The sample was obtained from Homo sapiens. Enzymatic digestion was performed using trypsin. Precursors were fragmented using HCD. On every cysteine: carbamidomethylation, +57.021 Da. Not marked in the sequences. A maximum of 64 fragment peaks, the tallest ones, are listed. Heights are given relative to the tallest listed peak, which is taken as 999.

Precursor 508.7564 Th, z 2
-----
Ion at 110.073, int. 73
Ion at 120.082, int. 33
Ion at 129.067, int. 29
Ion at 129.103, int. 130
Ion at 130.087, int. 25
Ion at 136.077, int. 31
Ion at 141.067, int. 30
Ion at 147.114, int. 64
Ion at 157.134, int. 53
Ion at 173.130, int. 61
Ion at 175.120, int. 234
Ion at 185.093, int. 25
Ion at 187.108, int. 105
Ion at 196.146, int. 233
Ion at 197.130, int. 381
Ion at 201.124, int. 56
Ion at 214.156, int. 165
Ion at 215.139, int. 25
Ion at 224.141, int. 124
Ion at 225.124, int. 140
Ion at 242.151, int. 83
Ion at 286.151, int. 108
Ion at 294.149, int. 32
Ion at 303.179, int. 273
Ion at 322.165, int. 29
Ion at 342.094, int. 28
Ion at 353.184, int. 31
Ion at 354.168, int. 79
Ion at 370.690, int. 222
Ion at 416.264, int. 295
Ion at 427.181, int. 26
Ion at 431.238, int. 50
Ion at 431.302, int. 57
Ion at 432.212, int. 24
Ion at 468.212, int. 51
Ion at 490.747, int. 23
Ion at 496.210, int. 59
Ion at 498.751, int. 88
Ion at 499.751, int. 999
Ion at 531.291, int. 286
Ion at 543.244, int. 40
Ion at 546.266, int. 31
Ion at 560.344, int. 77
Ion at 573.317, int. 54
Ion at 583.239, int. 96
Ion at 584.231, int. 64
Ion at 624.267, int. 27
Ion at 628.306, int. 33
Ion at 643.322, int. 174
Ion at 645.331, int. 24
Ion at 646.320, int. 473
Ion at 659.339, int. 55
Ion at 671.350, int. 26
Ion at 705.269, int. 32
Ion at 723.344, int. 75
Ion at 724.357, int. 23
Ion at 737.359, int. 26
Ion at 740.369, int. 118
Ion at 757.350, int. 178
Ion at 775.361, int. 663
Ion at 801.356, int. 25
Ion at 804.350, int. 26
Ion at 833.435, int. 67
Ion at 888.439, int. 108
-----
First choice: QLEDN[Deamidated]IQR, confident, 99%
Modified residues: deamidation on N5 | Chemical formula: C41H69N13O17 | Mass error: +4.7 ppm | Protein: PALM2-AKAP2 fusion protein (PALM2AKAP2, Q9Y2D5)
Annotation: 175.120 [y1] | 303.179 [y2] | 416.264 [y3] | 531.291 [y4] | 646.320 [y5] | 775.361 [y6] | 888.439 [y7] | 242.151 [b2] | 286.151 [y2-NH3] | 628.306 [y5-H2O] | 757.350 [y6-H2O] | 224.141 [b2-H2O] | 225.124 [b2-NH3] | 353.184 [b3-H2O] | 354.168 [b3-NH3] | 468.212 [b4-H2O] | 583.239 [b5-H2O] | 214.156 [a2] | 499.751 [parent-H2O 2+]